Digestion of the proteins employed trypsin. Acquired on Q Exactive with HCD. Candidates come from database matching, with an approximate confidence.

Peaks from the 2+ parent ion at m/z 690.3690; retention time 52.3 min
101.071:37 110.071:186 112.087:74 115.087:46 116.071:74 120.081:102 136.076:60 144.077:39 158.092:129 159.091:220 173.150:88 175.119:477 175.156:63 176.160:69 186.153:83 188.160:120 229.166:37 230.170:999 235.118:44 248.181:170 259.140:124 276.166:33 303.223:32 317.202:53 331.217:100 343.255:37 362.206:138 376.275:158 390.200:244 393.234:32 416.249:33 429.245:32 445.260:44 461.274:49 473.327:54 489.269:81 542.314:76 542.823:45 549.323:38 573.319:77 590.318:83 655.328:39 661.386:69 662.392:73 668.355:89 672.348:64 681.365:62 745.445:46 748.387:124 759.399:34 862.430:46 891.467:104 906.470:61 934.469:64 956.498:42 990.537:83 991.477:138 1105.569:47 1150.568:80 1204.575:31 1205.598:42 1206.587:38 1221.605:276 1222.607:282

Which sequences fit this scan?
1) (+229.16)-C(+57.02)VTTGWGLTR | 0.99

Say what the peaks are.
imm(R-NH3) = 112.087, y1-NH3 = 158.092, imm(W) = 159.091, y1 = 175.119, intact tag = 230.170, y2-NH3 = 259.140, y2 = 276.166, a1 = 362.206, b1 = 390.200, y4-NH3 = 429.245, a2 = 461.274, b2 = 489.269, b3 = 590.318, y6-NH3 = 672.348, precursor-H2O^2+ = 681.365, b5 = 748.387, y8 = 891.467, a6 = 906.470, b6 = 934.469, y9 = 990.537, b7 = 991.477

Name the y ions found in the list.
y1, y2, y8 and y9.